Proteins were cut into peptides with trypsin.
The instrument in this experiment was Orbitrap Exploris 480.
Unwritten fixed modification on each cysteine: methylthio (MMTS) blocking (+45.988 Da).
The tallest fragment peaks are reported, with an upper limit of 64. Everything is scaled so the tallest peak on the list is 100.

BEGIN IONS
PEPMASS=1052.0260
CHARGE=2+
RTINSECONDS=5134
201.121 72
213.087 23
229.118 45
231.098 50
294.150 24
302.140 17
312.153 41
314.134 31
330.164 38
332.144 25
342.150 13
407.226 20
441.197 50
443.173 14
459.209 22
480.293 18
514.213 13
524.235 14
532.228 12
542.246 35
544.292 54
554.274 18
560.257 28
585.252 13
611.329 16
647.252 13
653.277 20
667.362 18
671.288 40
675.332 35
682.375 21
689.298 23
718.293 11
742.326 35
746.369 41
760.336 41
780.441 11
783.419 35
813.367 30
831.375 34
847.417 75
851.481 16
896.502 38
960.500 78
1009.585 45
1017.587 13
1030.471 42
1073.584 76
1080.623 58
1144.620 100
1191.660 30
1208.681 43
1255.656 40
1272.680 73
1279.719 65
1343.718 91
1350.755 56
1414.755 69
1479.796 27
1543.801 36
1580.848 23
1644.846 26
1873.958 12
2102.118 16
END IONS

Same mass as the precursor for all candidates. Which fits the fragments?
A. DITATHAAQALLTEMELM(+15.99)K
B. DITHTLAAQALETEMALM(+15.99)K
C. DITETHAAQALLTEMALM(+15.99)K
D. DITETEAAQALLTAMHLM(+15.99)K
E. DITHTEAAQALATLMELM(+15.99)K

Choose D, DITETEAAQALLTAMHLM(+15.99)K. The b and y ion matches total 4 for A, 4 for B, 8 for C, 21 for D and 4 for E.

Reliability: 99%
Ions assigned:
  294.150 y2
  544.292 y4
  675.332 y5
  746.369 y6
  847.417 y7
  960.500 y8
  1073.584 y9
  1144.620 y10
  1272.680 y11
  1343.718 y12
  1414.755 y13
  1543.801 y14
  1644.846 y15
  229.118 b2
  330.164 b3
  459.209 b4
  560.257 b5
  689.298 b6
  760.336 b7
  831.375 b8
  1030.471 b10
  480.293 y4-CH4SO
  682.375 y6-CH4SO
  783.419 y7-CH4SO
  896.502 y8-CH4SO
  1009.585 y9-CH4SO
  1080.623 y10-CH4SO
  1208.681 y11-CH4SO
  1255.656 y11-NH3
  1279.719 y12-CH4SO
  1350.755 y13-CH4SO
  1479.796 y14-CH4SO
  1580.848 y15-CH4SO
  312.153 b3-H2O
  441.197 b4-H2O
  542.246 b5-H2O
  671.288 b6-H2O
  742.326 b7-H2O
  813.367 b8-H2O
  201.121 a2
  213.087 int(TE-H2O)
  231.098 int(TE)
  314.134 int(TET-H2O)
  332.144 int(TET)